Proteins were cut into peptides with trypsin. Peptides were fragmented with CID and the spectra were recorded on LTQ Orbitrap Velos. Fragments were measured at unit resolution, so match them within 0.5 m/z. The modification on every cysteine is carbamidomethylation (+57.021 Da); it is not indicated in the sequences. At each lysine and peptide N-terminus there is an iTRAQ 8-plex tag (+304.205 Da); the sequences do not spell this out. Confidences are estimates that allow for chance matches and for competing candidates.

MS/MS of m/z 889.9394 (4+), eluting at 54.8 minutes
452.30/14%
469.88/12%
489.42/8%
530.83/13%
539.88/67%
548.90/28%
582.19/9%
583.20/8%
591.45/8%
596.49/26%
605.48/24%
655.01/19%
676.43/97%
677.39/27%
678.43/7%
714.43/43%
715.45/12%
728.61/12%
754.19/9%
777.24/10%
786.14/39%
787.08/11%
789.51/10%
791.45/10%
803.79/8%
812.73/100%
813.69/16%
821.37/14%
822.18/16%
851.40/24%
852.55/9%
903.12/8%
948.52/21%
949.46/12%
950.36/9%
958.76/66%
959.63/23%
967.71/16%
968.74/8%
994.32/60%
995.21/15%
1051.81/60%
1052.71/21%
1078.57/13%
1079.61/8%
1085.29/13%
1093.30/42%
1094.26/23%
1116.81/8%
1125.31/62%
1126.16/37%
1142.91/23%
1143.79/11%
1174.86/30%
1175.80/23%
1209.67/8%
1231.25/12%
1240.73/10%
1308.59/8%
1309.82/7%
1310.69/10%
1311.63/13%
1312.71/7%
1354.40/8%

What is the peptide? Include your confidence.
FFDHSGTLVM[Oxidation]DAYEPEISRLHDSLATER
Match confidence: 0.99

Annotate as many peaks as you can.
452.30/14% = b1
469.88/12% = b5^2+
489.42/8% = unassigned
530.83/13% = unassigned
539.88/67% = unassigned
548.90/28% = b7^2+
582.19/9% = unassigned
583.20/8% = unassigned
591.45/8% = unassigned
596.49/26% = unassigned
605.48/24% = b8^2+
655.01/19% = b9^2+
676.43/97% = y6
677.39/27% = y6 iso1
678.43/7% = unassigned
714.43/43% = b3
715.45/12% = b3 iso1
728.61/12% = b10^2+
754.19/9% = unassigned
777.24/10% = unassigned
786.14/39% = b11^2+
787.08/11% = unassigned
789.51/10% = unassigned
791.45/10% = y7
803.79/8% = unassigned
812.73/100% = y14^2+
813.69/16% = unassigned
821.37/14% = y21^3+ or b12^2+
822.18/16% = unassigned
851.40/24% = b4
852.55/9% = b4 iso1
903.12/8% = b13^2+ or y24^3+
948.52/21% = unassigned
949.46/12% = unassigned
950.36/9% = unassigned
958.76/66% = y16^2+
959.63/23% = unassigned
967.71/16% = b14^2+
968.74/8% = unassigned
994.32/60% = y17^2+
995.21/15% = unassigned
1051.81/60% = y18^2+ or b25^3+
1052.71/21% = unassigned
1078.57/13% = b7-H2O
1079.61/8% = b7-H2O iso1
1085.29/13% = unassigned
1093.30/42% = unassigned
1094.26/23% = unassigned
1116.81/8% = unassigned
1125.31/62% = y19^2+
1126.16/37% = unassigned
1142.91/23% = unassigned
1143.79/11% = unassigned
1174.86/30% = y20^2+
1175.80/23% = unassigned
1209.67/8% = b8
1231.25/12% = y21^2+
1240.73/10% = unassigned
1308.59/8% = b9
1309.82/7% = unassigned
1310.69/10% = unassigned
1311.63/13% = unassigned
1312.71/7% = unassigned
1354.40/8% = unassigned

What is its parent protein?
Signal peptidase complex subunit 2 (Spcs2, D3ZD11, Rattus norvegicus), residues 196 to 223.

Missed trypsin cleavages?
The enzyme failed to cut after R19, giving a count of 1.